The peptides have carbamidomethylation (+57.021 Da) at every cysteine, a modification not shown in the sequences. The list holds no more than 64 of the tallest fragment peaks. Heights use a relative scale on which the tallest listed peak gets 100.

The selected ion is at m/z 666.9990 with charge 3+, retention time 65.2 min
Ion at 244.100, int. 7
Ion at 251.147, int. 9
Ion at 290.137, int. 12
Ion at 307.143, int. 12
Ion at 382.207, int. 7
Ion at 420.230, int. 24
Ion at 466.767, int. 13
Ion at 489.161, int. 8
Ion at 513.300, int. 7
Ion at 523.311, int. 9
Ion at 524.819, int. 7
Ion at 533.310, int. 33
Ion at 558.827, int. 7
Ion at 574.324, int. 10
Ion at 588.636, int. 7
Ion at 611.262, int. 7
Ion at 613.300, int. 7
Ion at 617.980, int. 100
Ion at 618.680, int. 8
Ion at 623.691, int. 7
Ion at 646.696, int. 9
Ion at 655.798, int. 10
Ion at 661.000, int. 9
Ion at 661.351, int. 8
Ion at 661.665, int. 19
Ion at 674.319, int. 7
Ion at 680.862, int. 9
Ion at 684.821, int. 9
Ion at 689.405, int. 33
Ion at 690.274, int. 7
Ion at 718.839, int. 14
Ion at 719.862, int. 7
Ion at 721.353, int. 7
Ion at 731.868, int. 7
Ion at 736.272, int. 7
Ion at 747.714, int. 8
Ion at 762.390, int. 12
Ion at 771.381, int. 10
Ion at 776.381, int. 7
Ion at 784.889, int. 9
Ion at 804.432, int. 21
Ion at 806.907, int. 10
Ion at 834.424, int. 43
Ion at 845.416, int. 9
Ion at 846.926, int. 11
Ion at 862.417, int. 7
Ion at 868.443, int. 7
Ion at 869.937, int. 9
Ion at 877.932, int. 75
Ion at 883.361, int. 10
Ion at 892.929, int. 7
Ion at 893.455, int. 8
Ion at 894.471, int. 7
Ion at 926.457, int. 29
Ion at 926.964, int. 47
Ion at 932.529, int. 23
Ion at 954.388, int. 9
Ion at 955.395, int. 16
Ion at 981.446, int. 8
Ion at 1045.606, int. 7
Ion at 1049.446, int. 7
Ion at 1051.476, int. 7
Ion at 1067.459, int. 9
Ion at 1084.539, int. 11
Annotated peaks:
* 307.143 = y2
* 420.230 = y3
* 466.767 = y8^2
* 523.311 = y9^2
* 533.310 = y4
* 558.827 = y10^2
* 617.980 = y17^3
* 655.798 = b12^2
* 661.000 = p-H2O^3
* 680.862 = y12^2
* 689.405 = y6
* 762.390 = y13^2
* 804.432 = y7
* 834.424 = y15^2
* 846.926 = b16^2
* 877.932 = y16^2
* 883.361 = b8
* 926.457 = y17^2
* 926.964 = y17^2 iso1
* 932.529 = y8
* 954.388 = b9
* 1045.606 = y9
* 1049.446 = b10-H2O
* 1067.459 = b10
First choice: FPSGSYEDALKDGVILCK (prob. 99%)
PTMs: only the fixed ones
Formula: C89H139N21O29S
Calculated monoisotopic mass: 1997.9768 Da
Precursor error: -0.8 ppm
Bonds covered: 13 of 17
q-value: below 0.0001
Residues the ladder does not order: G4-S5, E7-D8, G13-V14, C17-K18

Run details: Taxon: Adineta vaga. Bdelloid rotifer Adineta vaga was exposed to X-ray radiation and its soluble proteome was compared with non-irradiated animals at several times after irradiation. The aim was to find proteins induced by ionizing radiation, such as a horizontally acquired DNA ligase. Experimental condition: material: whole animal soluble protein extract. Digestion was done with trypsin. The mass spectrometer was timsTOF Pro.